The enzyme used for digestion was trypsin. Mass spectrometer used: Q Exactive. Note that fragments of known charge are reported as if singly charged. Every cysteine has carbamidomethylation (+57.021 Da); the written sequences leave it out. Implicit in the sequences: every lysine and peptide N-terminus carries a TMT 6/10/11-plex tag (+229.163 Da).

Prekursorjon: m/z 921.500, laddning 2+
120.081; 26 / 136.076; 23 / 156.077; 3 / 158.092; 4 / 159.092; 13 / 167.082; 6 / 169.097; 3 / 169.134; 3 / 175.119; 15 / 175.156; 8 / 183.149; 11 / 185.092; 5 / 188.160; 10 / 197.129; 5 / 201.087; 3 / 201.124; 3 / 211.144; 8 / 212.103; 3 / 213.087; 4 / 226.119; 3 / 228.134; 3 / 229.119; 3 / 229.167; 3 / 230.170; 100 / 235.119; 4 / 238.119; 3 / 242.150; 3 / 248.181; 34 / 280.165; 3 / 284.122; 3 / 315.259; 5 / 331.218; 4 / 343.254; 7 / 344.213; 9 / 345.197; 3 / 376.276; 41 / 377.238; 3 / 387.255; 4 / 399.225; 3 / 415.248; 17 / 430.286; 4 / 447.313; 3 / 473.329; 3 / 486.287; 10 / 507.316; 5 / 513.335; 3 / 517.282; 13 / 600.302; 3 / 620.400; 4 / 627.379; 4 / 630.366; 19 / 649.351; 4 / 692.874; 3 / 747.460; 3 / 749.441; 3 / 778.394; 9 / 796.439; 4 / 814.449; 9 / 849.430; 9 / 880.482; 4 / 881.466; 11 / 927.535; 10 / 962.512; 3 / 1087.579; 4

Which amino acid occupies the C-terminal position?
Lysine (K).

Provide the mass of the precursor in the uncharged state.
Computed: 1840.985 Da. Method: (m/z − 1.00728) × 2.

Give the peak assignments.
Y immonium	136.076
whole tag	230.170
b1	344.213
y1	376.276
a2	387.255
b2	415.248
b3	486.287
y2	507.316
y3	620.400
b4	649.351
y4	749.441
b5	778.394
b6	849.430
y5	880.482
b7	962.512

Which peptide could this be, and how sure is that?
NAAYEALMELMK
Confidence: 99%
Other possibilities: none in contention

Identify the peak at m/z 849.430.
The peak at m/z 849.430 is assigned to b6, which represents the first 6 residues (NAAYEA), charge 1+.

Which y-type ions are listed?
y1, y2, y3, y4 and y5.